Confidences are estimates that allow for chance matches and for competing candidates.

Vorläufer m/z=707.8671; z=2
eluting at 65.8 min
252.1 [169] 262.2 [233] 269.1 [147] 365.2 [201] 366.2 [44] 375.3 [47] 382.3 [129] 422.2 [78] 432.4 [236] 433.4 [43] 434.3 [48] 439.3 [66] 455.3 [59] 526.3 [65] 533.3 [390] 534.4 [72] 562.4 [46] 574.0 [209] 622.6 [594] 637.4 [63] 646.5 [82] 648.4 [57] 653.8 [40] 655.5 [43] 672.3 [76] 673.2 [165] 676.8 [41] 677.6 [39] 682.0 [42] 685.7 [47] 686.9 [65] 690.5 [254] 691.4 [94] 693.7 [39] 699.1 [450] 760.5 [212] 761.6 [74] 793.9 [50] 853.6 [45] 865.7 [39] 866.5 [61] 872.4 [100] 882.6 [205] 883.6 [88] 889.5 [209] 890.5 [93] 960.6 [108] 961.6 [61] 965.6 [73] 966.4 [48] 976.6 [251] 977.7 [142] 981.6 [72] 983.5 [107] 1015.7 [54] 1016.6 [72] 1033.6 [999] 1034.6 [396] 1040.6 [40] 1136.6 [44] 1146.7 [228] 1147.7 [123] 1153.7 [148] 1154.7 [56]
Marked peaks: 1033.6 (y10+), 622.6 (y12++), 699.1 (prec-H2O++), 1034.6 (y10+ 13C), 533.3 (y5+), 976.6 (y9+), 432.4 (y4+), 262.2 (y2+), 1146.7 (y11+), 760.5 (y7+), 574.0 (y11++), 889.5 (y8+), 882.6 (b8+), 365.2 (b3-NH3+), 252.1 (b2-NH3+), 1153.7 (b11+), 269.1 (b2+), 977.7 (y9+ 13C), 382.3 (b3+), 1147.7 (y11+ 13C), 983.5 (b9+), 872.4 (y8-NH3+), 890.5 (y8+ 13C), 883.6 (b8+ 13C), 646.5 (y6+), 422.2 (b4-NH3+), 761.6 (y7+ 13C), 965.6 (b9-H2O+), 534.4 (y5+ 13C), 1016.6 (y10-NH3+), 439.3 (b4+), 526.3 (b5+), 637.4 (b6-H2O+), 1154.7 (b11+ 13C), 375.3 (y3+), 1136.6 (b11-NH3+), 366.2 (b3-NH3+ 13C), 433.4 (y4+ 13C), 655.5 (b6+), 1040.6 (b10+)
Best match: (+57.02)-NPIGSENITGISR
Match confidence: 0.75
Other possibilities: none
Neutral mass: 1413.720 Da

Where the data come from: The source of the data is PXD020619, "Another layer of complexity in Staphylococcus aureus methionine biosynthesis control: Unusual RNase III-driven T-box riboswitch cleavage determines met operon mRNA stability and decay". Source organism: Staphylococcus aureus subsp. aureus str. Newman. Conditions of this sample: strain: Newman; material: cells; medium: chemically defined medium without methionine; treatment: methionine addition after methionine deprivation; dose: 10 mM methionine; time: 240 min after methionine addition; method: Orbitrap Elite, label-free. Digestion protease: trypsin. Dissociation method: CID. Expect fragment mass errors of up to 0.5 m/z.